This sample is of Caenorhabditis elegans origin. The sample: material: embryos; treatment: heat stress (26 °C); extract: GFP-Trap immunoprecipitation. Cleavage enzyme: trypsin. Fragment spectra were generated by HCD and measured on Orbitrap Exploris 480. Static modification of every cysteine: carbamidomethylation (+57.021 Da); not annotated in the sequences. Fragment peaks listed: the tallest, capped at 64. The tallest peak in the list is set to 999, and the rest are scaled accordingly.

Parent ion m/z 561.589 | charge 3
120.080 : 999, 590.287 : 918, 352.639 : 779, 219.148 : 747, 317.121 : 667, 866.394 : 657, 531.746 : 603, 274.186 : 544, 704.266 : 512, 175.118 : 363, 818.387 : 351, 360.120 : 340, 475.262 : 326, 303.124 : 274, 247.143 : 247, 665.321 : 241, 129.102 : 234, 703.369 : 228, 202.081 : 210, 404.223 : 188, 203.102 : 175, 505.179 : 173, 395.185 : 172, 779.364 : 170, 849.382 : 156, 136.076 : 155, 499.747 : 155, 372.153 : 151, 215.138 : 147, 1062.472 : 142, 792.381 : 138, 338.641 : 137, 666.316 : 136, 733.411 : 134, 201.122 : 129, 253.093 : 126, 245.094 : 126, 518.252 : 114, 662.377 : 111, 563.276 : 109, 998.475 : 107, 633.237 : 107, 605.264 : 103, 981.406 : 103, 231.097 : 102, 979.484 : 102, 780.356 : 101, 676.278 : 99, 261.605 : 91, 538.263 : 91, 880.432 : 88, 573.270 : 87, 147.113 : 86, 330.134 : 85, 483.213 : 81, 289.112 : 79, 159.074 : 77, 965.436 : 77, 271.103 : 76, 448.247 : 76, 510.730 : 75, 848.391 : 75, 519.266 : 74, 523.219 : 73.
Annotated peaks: imm F at 120.080, y1 at 175.118, int IS at 201.122, int SN at 202.081, b2 at 253.093, y2 at 274.186, b5++ at 317.121, b6++ at 352.639, b4 at 505.179, y4 at 518.252, b5 at 633.237, y5 at 665.321, a6 at 676.278, b6 at 704.266, y6 at 779.364, y7-H2O at 848.391, y7-NH3 at 849.382, y7 at 866.394, y8 at 979.484
Peptide: HDHDQAISNFEDVR - confident
PTMs: none | Chemical formula: C70H103N23O26 | Monoisotopic mass: 1681.7445 Da | Matched intensity: 43% | Bond coverage: 10 of 13 | From protein: Cell division cycle protein 23 homolog (mat-3, Q19294) | Protein positions: 346-359 | Order not fixed by the main ion series: H1-D2, H3-D4, E11-D12